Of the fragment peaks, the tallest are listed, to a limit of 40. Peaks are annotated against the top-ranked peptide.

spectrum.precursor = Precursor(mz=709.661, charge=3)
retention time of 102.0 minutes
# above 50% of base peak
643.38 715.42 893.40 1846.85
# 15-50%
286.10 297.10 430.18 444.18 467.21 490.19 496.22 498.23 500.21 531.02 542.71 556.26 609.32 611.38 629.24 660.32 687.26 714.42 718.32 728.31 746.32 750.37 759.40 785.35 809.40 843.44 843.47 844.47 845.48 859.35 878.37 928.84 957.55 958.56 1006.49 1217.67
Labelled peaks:
y6	893.40
y7	1006.49
b7	746.32
b6-H2O	629.24
b7-H2O	728.31
b8-H2O	859.35
Likeliest peptide: DLDSDTVMMLINYMYFR - 60% / another sequence or form - 40%

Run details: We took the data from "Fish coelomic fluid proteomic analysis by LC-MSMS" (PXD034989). The protein sample was treated with trypsin for digestion. Spectrometer: timsTOF Pro.